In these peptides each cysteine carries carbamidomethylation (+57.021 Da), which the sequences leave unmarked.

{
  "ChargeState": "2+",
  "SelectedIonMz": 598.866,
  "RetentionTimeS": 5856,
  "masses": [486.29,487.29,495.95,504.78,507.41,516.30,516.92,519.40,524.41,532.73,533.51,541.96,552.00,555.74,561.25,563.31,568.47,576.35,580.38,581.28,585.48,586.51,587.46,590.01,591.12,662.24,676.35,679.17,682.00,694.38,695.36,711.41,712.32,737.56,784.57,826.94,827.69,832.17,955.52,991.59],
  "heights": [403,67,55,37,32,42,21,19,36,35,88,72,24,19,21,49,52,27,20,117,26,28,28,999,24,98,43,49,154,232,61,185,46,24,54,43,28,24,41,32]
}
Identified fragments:
486.29,y5
955.52,y9
711.41,b6
533.51,b10++
580.38,b5-H2O
694.38,b6-NH3
991.59,b9-NH3
581.28,b5-NH3 or y6-H2O
590.01,parent-H2O++
487.29,y5 isotope
695.36,b6-NH3 isotope
712.32,b6 isotope
Peptide call: QLEKVLPSLGI, near certain, 99%
PTMs: none; Molecular formula: C55H97N13O16; Share of listed intensity explained: 66%; Bonds covered: 3 of 10; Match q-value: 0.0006; From protein: Plasma serine protease inhibitor (SERPINA5, P05154); Taxon: Homo sapiens; Observed mass: 1195.717 Da; Specificity: one end was not made by the enzyme

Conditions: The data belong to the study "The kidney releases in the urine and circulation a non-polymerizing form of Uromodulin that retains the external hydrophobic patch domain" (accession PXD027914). The specimen is from Homo sapiens. Experimental condition: method: Orbitrap Fusion Lumos, chymotrypsin digest, CID. Enzymatic digestion was performed using chymotrypsin. Precursor fragmentation: CID. Fragment masses are of low resolution, good to about 0.5 m/z.